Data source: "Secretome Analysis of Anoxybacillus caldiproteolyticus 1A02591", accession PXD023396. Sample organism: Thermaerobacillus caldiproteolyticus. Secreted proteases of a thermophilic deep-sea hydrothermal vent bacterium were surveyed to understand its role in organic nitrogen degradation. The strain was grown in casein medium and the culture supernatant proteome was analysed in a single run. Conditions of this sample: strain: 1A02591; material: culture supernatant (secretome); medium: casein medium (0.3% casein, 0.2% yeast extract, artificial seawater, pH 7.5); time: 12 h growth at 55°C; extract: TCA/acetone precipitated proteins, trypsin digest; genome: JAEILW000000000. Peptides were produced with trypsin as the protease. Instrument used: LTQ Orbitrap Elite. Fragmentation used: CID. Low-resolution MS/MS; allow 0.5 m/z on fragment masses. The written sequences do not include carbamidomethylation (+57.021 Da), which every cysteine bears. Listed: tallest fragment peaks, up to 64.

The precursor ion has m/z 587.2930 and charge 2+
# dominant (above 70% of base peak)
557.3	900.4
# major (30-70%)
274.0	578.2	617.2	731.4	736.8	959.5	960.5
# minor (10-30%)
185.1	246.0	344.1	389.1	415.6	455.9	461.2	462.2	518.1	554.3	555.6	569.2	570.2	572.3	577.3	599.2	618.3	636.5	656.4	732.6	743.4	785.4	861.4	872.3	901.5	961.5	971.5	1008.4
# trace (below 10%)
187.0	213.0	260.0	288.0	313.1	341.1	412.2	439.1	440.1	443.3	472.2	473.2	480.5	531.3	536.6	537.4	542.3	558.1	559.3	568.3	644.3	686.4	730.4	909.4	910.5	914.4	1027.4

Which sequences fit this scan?
#1 SWDEVPAEIK 99%

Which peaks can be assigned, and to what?
260.0: y2; 557.3: y5; 656.4: y6; 785.4: y7; 900.4: y8; 274.0: b2; 389.1: b3; 518.1: b4; 617.2: b5; 914.4: b8; 1027.4: b9; 599.2: b5-H2O; 246.0: a2; 578.2: precursor-H2O 2+; 558.1: y5 isotope; 618.3: b5 isotope; 901.5: y8 isotope

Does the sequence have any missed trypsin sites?
Zero.

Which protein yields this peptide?
Fe-S cluster assembly protein SufB (HNR31_002442, A0A7V9Z7T6), residues 91 to 100.